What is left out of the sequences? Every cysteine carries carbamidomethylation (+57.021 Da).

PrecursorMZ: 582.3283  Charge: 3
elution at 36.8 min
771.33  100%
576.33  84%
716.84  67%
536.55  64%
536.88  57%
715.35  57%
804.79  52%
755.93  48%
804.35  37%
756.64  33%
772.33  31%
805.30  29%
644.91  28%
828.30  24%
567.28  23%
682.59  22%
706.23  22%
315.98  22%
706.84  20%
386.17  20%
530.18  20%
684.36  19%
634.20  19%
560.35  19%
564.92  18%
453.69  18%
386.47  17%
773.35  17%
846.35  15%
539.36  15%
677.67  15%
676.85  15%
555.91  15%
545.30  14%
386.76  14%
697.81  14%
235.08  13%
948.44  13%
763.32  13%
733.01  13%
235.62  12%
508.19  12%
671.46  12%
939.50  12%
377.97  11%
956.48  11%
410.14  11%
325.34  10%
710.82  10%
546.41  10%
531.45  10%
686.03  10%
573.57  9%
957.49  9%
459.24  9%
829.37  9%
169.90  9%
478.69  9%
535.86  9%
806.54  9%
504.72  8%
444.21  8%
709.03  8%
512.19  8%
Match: HPVQITIGKPEELQR
Confidence in the match: secure, 99%
Theoretical neutral mass: 1743.9632 Da
Error: -0.1 ppm
Share of listed intensity explained: 34%
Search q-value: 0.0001
Taxon: Escherichia coli
Measured neutral mass: 1743.963 Da
Order taken from the database: V3-I7, E12-R15
Peak labels:
771.33  100% <y6>
576.33  84% <precursor-H2O^3>
716.84  67% <none>
536.55  64% <b10^2>
536.88  57% <none>
715.35  57% <none>
804.79  52% <y14^2>
755.93  48% <y13^2>
804.35  37% <none>
756.64  33% <none>
772.33  31% <y6 isotope>
805.30  29% <none>
644.91  28% <none>
828.30  24% <none>
567.28  23% <none>
682.59  22% <none>
706.23  22% <none>
315.98  22% <none>
706.84  20% <none>
386.17  20% <none>
530.18  20% <none>
684.36  19% <none>
634.20  19% <none>
560.35  19% <none>
564.92  18% <none>
453.69  18% <none>
386.47  17% <b7-H2O^2 or y6^2>
773.35  17% <none>
846.35  15% <b8>
539.36  15% <none>
677.67  15% <none>
676.85  15% <none>
555.91  15% <none>
545.30  14% <y4>
386.76  14% <none>
697.81  14% <none>
235.08  13% <b2>
948.44  13% <none>
763.32  13% <none>
733.01  13% <none>
235.62  12% <none>
508.19  12% <none>
671.46  12% <none>
939.50  12% <none>
377.97  11% <none>
956.48  11% <y8>
410.14  11% <none>
325.34  10% <none>
710.82  10% <none>
546.41  10% <none>
531.45  10% <none>
686.03  10% <none>
573.57  9% <none>
957.49  9% <none>
459.24  9% <none>
829.37  9% <none>
169.90  9% <none>
478.69  9% <y8^2 or b9-H2O^2>
535.86  9% <none>
806.54  9% <none>
504.72  8% <none>
444.21  8% <b4-H2O or b12^3>
709.03  8% <none>
512.19  8% <none>

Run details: The sample material stems from Escherichia coli. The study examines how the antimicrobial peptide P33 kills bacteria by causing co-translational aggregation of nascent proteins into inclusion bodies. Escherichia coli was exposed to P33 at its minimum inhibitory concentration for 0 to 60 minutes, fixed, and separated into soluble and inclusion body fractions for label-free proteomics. The sample: material: cells. Protein digestion was performed with trypsin. Source instrument: LTQ Orbitrap Elite. The fragment scans are low resolution (about ±0.5 m/z).